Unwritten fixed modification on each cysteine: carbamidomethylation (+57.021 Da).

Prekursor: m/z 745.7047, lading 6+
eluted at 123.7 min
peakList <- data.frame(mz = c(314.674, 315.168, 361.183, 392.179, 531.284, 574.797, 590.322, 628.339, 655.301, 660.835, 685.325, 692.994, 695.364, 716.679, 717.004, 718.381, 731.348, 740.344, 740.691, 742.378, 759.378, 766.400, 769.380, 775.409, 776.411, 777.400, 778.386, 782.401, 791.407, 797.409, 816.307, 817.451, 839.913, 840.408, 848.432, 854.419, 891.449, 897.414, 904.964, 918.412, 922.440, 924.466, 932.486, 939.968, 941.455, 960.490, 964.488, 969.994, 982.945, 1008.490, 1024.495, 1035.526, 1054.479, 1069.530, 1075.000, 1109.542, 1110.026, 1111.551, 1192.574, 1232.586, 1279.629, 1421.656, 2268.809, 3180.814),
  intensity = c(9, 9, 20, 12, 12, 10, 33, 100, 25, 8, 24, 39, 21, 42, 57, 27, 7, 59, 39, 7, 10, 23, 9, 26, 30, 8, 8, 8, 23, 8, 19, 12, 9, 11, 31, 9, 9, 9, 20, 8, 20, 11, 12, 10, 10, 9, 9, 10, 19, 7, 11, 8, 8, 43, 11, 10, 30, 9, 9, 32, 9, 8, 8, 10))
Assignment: HEAFESDLAAHQDRVEQ(deam)IAAIAQELNVLHYHDVQTVNTR
Posterior probability: 0.25
Observed mass: 4468.185 Da
Peak assignments:
717.004,b19^3
1069.530,y9
740.691,b20^3
590.322,y5
1232.586,y10
848.432,y14^2
718.381,y6
685.325,y11^2
791.407,y13^2
904.964,y15^2
982.945,b17^2
816.307,b7
932.486,y8
817.451,y7
1075.000,b19^2
840.408,y14-17^2+i
839.913,y14-17^2
315.168,internal TVN
960.490,y16-18^2
918.412,b16^2
782.401,y13-18^2
778.386,b21^3

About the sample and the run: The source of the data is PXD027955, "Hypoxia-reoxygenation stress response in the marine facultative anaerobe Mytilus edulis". organism=Mytilus edulis. Experimental condition: material: digestive gland mitochondria; extract: phosphoprotein enrichment; treatment: hypoxia-reoxygenation (10 min anoxia, 15 min reoxygenation). Protease: trypsin. Recorded on Q Exactive.